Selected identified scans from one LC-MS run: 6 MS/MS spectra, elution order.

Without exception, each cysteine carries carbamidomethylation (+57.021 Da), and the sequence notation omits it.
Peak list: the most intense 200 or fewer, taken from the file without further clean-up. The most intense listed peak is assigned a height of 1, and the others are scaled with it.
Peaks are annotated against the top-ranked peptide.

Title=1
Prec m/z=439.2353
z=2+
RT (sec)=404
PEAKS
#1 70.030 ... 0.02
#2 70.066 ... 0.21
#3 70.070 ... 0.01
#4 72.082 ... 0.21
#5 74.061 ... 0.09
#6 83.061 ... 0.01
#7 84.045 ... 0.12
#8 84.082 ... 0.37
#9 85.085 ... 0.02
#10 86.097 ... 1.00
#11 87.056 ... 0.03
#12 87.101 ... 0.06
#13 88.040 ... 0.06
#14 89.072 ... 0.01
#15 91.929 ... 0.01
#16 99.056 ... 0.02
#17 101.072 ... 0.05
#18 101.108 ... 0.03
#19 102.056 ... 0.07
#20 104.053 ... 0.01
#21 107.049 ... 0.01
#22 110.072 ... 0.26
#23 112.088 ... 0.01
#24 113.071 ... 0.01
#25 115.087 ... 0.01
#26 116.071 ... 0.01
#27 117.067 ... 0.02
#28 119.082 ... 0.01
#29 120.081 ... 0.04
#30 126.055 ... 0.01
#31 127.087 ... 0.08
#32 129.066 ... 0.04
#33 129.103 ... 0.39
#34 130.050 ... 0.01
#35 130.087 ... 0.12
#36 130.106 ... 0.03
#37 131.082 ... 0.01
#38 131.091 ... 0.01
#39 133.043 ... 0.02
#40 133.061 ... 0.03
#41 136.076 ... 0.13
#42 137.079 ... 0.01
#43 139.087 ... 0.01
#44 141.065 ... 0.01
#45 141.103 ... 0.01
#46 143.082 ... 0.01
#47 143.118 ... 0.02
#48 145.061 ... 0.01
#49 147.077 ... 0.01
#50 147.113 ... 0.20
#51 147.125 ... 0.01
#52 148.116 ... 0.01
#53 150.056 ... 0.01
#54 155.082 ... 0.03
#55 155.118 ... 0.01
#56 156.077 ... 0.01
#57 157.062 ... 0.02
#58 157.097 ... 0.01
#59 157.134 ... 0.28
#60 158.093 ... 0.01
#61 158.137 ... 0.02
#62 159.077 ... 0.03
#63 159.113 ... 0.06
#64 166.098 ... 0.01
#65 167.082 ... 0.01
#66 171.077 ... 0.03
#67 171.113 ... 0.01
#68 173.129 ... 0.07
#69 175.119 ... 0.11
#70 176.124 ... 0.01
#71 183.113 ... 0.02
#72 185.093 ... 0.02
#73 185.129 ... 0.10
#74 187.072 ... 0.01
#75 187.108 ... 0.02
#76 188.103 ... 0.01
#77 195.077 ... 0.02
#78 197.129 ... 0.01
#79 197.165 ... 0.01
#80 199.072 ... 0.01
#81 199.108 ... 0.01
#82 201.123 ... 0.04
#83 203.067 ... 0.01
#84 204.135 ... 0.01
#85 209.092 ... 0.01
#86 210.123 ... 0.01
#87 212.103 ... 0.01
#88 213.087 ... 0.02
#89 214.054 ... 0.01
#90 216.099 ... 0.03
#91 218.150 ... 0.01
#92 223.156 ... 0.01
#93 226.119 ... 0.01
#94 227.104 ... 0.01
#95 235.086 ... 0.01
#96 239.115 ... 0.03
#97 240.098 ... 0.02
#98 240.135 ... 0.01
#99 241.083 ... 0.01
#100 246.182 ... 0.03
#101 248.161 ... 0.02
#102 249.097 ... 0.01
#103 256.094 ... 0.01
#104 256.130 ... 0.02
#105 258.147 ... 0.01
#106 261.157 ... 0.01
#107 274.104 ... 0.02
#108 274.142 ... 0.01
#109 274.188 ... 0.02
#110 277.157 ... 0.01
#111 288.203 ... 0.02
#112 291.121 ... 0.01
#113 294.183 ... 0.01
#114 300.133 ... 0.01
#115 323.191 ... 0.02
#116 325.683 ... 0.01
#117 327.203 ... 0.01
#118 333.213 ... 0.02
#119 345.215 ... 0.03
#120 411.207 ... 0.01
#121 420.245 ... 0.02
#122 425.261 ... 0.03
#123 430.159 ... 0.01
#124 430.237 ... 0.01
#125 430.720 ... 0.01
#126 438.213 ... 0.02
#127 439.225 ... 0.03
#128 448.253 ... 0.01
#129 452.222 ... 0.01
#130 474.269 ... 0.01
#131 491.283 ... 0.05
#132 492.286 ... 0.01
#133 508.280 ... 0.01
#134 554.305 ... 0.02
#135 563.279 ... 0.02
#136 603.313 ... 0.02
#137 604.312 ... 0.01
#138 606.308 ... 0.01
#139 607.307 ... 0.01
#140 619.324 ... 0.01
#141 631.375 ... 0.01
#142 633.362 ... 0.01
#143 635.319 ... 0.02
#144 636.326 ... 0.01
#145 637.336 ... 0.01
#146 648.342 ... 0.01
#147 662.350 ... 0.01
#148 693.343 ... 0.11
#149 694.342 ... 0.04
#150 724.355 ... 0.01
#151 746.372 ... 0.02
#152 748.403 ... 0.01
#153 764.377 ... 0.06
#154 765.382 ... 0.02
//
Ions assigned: 147.11 -> y1 +K | 246.18 -> y2 +V | 333.21 -> y3 +S | 420.25 -> y4 +S | 491.28 -> y5 +A | 606.31 -> y6 +D | 693.34 -> y7 +S | 764.38 -> y8 +A | 185.13 -> b2 +LA | 129.10 -> y1-H2O | 130.09 -> y1-NH3 | 746.37 -> y8-H2O | 157.13 -> a2 | 430.24 -> precursor-H2O++ | 430.72 -> precursor-NH3++ | 131.08 -> int AS-CO | 141.07 -> int AS-H2O | 159.08 -> int AS | 159.11 -> int SV-CO | 187.07 -> int DA | 187.11 -> int SV | 203.07 -> int SD | 256.09 -> int ASD-H2O | 256.13 -> int SSV-H2O | 274.10 -> int ASD | 274.14 -> int SSV | 72.08 -> imm(V) | 84.08 -> imm(K-NH3) | 86.10 -> imm(L/I) | 88.04 -> imm(D) | 101.11 -> imm(K) | 85.09 -> imm(K-NH3) iso1 | 87.10 -> imm(L/I) iso1 | 130.11 -> y1-H2O iso1 | 131.09 -> y1-NH3 iso1 | 148.12 -> y1 iso1 | 158.14 -> a2 iso1 | 492.29 -> y5 iso1 | 694.34 -> y7 iso1 | 765.38 -> y8 iso1
Leading candidate: LASDASSVK
Chance of being right: 0.99
Elemental formula: C36H64N10O15
Precursor mass error: +0.9 ppm
Species: Mus musculus

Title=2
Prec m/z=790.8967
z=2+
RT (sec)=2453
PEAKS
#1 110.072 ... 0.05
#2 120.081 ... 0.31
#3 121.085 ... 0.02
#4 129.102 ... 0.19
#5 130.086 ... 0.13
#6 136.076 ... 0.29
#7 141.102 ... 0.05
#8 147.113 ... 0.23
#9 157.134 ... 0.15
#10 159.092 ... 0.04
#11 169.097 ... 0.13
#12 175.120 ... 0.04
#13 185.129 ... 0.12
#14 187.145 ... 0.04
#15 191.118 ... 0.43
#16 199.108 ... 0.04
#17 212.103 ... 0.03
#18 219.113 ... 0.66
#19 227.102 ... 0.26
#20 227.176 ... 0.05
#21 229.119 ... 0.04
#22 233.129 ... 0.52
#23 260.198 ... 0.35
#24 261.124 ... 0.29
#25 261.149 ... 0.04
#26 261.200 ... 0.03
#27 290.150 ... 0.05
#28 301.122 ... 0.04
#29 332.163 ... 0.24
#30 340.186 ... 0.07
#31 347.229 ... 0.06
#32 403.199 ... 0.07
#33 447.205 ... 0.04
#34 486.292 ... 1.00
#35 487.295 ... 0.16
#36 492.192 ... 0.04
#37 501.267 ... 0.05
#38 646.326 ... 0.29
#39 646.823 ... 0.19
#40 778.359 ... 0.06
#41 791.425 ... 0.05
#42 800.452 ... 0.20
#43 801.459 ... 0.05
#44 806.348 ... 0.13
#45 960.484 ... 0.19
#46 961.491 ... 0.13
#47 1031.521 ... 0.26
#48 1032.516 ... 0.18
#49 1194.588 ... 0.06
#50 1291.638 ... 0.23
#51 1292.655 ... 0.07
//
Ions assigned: 147.11 -> y1 +K | 260.20 -> y2 +I | 486.29 -> y4 +PE | 800.45 -> y8 | 960.48 -> y9 +C | 1031.52 -> y10 +A | 1194.59 -> y11 +Y | 1291.64 -> y12 +P | 646.33 -> y12++ | 219.11 -> b2 +AF | 290.15 -> b3 +A | 129.10 -> y1-H2O | 130.09 -> y1-NH3 | 191.12 -> a2 | 141.10 -> int AP-CO | 169.10 -> int AP | 199.11 -> int PE-CO | 227.10 -> int PE | 233.13 -> int PY-CO | 261.12 -> int PY | 332.16 -> int APY | 340.19 -> int IPE | 403.20 -> int APYA | 492.19 -> int PYAC | 120.08 -> imm(F) | 136.08 -> imm(Y) | 121.09 -> imm(F) iso1 | 261.20 -> y2 iso1 | 487.30 -> y4 iso1 | 646.82 -> y12++ iso1 | 801.46 -> y8 iso1 | 961.49 -> y9 iso1 | 1032.52 -> y10 iso1
Leading candidate: AFAPYACGSGIPEIK
Chance of being right: 0.99
Elemental formula: C72H109N17O21S
Precursor mass error: +5.3 ppm
Species: Mus musculus

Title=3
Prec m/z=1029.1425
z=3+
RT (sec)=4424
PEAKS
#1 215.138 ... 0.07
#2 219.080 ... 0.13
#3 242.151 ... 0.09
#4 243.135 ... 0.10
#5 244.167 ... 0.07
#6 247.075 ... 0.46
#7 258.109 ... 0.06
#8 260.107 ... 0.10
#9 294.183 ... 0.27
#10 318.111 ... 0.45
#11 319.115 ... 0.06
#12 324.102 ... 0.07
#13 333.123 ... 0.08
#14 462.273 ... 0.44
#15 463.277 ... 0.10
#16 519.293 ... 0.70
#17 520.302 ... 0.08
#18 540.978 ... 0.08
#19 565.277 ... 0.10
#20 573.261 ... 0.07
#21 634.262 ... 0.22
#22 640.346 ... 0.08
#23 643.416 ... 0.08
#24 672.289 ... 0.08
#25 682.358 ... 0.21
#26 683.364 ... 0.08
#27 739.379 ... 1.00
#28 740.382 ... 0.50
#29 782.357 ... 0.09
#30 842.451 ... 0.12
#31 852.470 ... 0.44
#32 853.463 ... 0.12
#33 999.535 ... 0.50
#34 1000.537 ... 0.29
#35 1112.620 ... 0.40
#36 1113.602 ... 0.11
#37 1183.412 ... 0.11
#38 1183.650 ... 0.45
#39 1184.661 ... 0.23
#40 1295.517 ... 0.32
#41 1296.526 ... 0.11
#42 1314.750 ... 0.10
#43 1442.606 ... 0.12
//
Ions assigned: 294.18 -> y2 +FK | 462.27 -> y4 +PA | 519.29 -> y5 +G | 682.36 -> y6 +Y | 739.38 -> y7 +G | 852.47 -> y8 +I | 999.54 -> y9 +F | 1112.62 -> y10 +L | 1183.65 -> y11 +A | 324.10 -> b2 +YC | 1295.52 -> b12 | 260.11 -> int MQ | 333.12 -> int SNM | 463.28 -> y4 iso1 | 683.36 -> y6 iso1 | 740.38 -> y7 iso1 | 1000.54 -> y9 iso1 | 1184.66 -> y11 iso1 | 1296.53 -> b12 iso1
Leading candidate: YCGSGFHGSDNLFSNMQALFIGYGPAFK
Chance of being right: 0.90
Elemental formula: C141H197N35O40S2
Precursor mass error: +5.1 ppm
Species: Mus musculus

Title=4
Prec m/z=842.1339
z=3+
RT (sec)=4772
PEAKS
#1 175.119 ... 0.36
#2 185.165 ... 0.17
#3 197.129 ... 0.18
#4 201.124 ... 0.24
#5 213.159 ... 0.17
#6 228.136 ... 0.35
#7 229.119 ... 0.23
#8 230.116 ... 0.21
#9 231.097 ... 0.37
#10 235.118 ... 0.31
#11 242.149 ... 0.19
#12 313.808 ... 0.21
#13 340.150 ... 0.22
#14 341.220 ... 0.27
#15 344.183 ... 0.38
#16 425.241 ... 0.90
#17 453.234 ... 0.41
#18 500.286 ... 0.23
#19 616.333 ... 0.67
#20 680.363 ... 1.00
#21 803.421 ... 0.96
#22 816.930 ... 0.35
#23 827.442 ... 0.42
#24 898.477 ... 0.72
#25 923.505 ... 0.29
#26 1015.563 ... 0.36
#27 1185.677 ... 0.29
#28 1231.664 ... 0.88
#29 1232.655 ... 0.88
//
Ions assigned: 175.12 -> y1 +R | 500.29 -> y4 +PLD | 827.44 -> y7 +PVM | 898.48 -> y8 +A | 1231.66 -> y11 +PHV | 616.33 -> y11++ | 816.93 -> y15++ | 340.15 -> b3 +[Gln->pyro-Glu]-QDL | 453.23 -> b4 +I | 680.36 -> b6 +NL | 425.24 -> a4 | 185.17 -> int LV-CO | 197.13 -> int PV | 201.12 -> int VT | 213.16 -> int LV | 228.14 -> int IN | 229.12 -> int DL | 230.12 -> int TQ | 235.12 -> int PH | 341.22 -> int LIN
Leading candidate: [Gln->pyro-Glu]-QDLINLLVTQATPHVAPVMPLDR
Chance of being right: 0.90
Elemental formula: C113H186N30O33S
Precursor mass error: +11.1 ppm
Species: Mus musculus

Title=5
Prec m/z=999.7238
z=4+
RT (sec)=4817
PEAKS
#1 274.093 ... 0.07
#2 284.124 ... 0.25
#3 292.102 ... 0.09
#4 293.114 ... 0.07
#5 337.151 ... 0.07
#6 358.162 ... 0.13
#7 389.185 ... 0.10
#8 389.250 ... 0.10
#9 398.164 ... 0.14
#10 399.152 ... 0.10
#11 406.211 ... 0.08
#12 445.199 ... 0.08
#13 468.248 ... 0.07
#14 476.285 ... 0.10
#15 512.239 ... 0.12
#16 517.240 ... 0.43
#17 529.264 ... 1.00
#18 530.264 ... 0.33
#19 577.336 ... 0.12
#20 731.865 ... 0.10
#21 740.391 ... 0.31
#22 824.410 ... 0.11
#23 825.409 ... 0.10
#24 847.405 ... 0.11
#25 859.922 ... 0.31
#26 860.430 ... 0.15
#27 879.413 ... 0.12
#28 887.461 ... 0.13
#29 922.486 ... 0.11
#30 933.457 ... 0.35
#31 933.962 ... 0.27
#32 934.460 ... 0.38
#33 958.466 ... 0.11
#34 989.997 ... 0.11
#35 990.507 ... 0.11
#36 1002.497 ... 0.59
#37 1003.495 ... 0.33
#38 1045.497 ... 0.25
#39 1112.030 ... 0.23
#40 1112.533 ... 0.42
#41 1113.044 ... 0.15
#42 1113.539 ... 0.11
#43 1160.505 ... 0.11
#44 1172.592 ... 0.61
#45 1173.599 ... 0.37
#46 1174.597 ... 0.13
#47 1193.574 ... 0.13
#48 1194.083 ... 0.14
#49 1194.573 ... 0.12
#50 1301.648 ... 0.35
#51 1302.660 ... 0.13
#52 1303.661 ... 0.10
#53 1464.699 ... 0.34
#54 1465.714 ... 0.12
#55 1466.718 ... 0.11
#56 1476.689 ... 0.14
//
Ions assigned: 529.26 -> y5 | 1045.50 -> y9 | 824.41 -> b13++ | 859.92 -> b14++ +A | 933.46 -> b15++ +F | 990.00 -> b16++ +L | 1112.03 -> b18++ +ED | 1193.57 -> b19++ +Y | 358.16 -> y3-NH3 | 512.24 -> y5-NH3 | 284.12 -> int PGE | 389.19 -> int PQY | 398.16 -> int PGEN | 517.24 -> int PQYQ | 530.26 -> y5 iso1 | 860.43 -> b14++ iso1 | 933.96 -> b15++ iso1 | 934.46 -> b15++ iso2 | 990.51 -> b16++ iso1 | 1112.53 -> b18++ iso1 | 1113.04 -> b18++ iso2 | 1113.54 -> b18++ iso3 | 1194.08 -> b19++ iso1
Leading candidate: KEPEERPTFEYLQAFLEDYFTSTEPQYQPGENL
Chance of being right: 0.90
Elemental formula: C182H259N41O61
Precursor mass error: +5.9 ppm
Species: Mus musculus

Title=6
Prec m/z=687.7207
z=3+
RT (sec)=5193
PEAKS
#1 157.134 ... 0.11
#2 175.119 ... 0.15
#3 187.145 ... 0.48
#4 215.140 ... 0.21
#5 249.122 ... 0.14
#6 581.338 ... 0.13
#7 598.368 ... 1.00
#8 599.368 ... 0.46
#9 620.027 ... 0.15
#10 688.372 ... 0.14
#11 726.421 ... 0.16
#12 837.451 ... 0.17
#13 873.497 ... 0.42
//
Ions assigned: 175.12 -> y1 +R | 598.37 -> y5 | 726.42 -> y6 +Q | 873.50 -> y7 +F | 215.14 -> b2 +TL | 187.15 -> a2 | 249.12 -> int TF | 599.37 -> y5 iso1
Leading candidate: TLEAALLLDTFFQPLNVR
Chance of being right: 0.90
Elemental formula: C96H153N23O27
Precursor mass error: +4.7 ppm
Species: Mus musculus

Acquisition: Origin (species): Mus musculus. The study asks how glucose availability shapes the cargo of extracellular vesicles released by gastric cancer cells. GAN-KP mouse gastric cancer cells were cultured in normal glucose, high glucose or long-term high glucose (a model of chronic diabetes), and EVs from the conditioned media were profiled by proteomics and transcriptomics. Experimental condition: strain: GAN-KP gastric cancer cells; material: extracellular vesicles from conditioned medium. The digestion used trypsin. The experiment used Q Exactive as its mass spectrometer.